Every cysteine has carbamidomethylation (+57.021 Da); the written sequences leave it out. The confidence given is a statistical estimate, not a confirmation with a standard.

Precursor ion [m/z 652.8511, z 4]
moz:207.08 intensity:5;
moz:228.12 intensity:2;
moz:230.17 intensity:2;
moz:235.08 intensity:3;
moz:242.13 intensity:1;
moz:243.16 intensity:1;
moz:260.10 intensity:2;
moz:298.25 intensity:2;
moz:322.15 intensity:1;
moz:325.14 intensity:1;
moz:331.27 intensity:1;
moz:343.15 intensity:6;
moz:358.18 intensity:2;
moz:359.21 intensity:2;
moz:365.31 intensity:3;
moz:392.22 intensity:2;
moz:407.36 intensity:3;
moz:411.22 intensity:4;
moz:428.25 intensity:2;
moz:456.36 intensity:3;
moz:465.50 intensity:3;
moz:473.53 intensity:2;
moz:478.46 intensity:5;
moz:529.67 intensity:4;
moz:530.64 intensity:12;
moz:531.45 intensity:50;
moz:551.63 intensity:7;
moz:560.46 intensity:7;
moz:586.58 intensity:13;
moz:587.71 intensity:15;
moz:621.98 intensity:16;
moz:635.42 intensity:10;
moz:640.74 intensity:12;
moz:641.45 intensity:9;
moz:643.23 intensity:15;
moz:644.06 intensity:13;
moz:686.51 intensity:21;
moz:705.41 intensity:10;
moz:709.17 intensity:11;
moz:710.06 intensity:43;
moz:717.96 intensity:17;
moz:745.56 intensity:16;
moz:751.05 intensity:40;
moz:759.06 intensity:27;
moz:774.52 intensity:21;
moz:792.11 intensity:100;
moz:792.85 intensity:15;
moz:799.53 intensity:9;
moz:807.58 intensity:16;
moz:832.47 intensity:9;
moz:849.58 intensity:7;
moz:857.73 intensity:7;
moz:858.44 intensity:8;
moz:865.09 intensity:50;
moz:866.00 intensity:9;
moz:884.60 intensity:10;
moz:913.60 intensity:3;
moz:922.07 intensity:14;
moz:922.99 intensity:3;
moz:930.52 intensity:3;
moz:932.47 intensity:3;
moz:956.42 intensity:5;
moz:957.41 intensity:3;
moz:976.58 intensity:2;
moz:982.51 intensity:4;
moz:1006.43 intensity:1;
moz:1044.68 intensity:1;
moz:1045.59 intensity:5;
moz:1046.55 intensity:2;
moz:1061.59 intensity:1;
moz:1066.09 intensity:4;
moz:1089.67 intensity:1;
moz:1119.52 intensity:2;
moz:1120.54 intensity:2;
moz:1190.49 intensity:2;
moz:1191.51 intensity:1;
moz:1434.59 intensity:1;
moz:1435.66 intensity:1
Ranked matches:
1. SFVWHALDYADELPK(+4)PEQLAIR(+6) (prob. 99%)
Mods: a SILAC label on K15 and a heavy SILAC label on R22
Molecular formula: C115[13C]6H176[2H]4N30O34
Theoretical neutral mass: 2607.3731 Da
Precursor mass error: +0.9 ppm
Matched intensity: 45%
Backbone bonds with an ion: 11 of 21
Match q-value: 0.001
Species: Homo sapiens
Observed mass: 2607.375 Da
Residues whose order the peaks leave open: S1-F2, W4-L7, D11-E12, P14-K15, P16-Q18, A20-R22
Assignments:
y20^3	792.11
y9^2	531.45
y12^2	710.06
y19^3	759.06
b13^2	774.52
b12^2	717.96
y13^2	745.56
y15^2	884.60
y7	832.47
b9^2	560.46
b8	956.42
y4	478.46
a2	207.08
b18^2	1066.09
b2	235.08
y3	365.31
b8 isotope	957.41
b9	1119.52
b10	1190.49
b9 isotope	1120.54
b12	1434.59
b10 isotope	1191.51
b12 isotope	1435.66

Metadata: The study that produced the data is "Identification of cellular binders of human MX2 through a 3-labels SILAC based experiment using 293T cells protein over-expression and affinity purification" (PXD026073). Species sampled: Homo sapiens. Sample conditions: strain: 293T; material: cell lysate; extract: streptavidin affinity purification. The protease used was trypsin. Instrument = LTQ Orbitrap Velos. Fragment tolerance: 0.5 m/z.